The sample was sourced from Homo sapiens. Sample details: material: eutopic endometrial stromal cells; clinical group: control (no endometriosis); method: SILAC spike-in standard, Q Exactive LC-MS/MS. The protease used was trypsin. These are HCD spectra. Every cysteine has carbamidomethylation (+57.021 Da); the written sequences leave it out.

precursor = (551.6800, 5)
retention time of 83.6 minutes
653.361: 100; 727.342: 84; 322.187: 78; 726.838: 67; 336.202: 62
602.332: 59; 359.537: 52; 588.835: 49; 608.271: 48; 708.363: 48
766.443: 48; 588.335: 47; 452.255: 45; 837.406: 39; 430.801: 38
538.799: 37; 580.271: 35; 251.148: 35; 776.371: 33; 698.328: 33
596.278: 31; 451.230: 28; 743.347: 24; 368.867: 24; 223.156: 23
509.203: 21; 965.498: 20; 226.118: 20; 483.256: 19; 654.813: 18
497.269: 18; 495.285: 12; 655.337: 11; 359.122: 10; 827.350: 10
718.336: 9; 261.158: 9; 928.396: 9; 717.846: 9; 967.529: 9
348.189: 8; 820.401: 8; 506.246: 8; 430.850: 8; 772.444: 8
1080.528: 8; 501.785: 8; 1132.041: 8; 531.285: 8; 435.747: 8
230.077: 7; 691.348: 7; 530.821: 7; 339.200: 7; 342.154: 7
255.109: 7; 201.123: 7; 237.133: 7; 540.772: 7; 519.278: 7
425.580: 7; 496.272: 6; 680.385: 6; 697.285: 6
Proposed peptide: DRVETLRPHVVGSGGNDKEKEEFR - 90%
Modified residues: none
Elemental formula: C116H188N38O40
Theoretical neutral mass: 2753.3845 Da
Backbone bonds with an ion: 14 of 23
Protein: Serine/threonine-protein kinase MARK2 (MARK2, Q7KZI7)
Location: 663-686
Observed mass: 2753.364 Da
Order not shown by the fragments: D1-R7, G14-N16, F23-R24
Fragment ions:
653.361: 100 <?>; 727.342: 84 <y13²⁺ iso1>; 322.187: 78 <y2>; 726.838: 67 <y13²⁺>; 336.202: 62 <internal HVV>
602.332: 59 <b10²⁺>; 359.537: 52 <?>; 588.835: 49 <?>; 608.271: 48 <?>; 708.363: 48 <y5>
766.443: 48 <?>; 588.335: 47 <?>; 452.255: 45 <?>; 837.406: 39 <y6>; 430.801: 38 <?>
538.799: 37 <?>; 580.271: 35 <y4>; 251.148: 35 <?>; 776.371: 33 <y14²⁺>; 698.328: 33 <y12²⁺>
596.278: 31 <?>; 451.230: 28 <y3>; 743.347: 24 <?>; 368.867: 24 <b9³⁺>; 223.156: 23 <?>
509.203: 21 <?>; 965.498: 20 <y7>; 226.118: 20 <y3²⁺>; 483.256: 19 <y7²⁺>; 654.813: 18 <y11²⁺>
497.269: 18 <?>; 495.285: 12 <?>; 655.337: 11 <?>; 359.122: 10 <?>; 827.350: 10 <?>
718.336: 9 <?>; 261.158: 9 <?>; 928.396: 9 <?>; 717.846: 9 <?>; 967.529: 9 <b8>
348.189: 8 <?>; 820.401: 8 <?>; 506.246: 8 <?>; 430.850: 8 <?>; 772.444: 8 <?>
1080.528: 8 <y8>; 501.785: 8 <?>; 1132.041: 8 <?>; 531.285: 8 <?>; 435.747: 8 <b7²⁺>
230.077: 7 <?>; 691.348: 7 <?>; 530.821: 7 <?>; 339.200: 7 <?>; 342.154: 7 <?>
255.109: 7 <b2-NH3>; 201.123: 7 <?>; 237.133: 7 <?>; 540.772: 7 <y8²⁺>; 519.278: 7 <?>
425.580: 7 <?>; 496.272: 6 <?>; 680.385: 6 <?>; 697.285: 6 <?>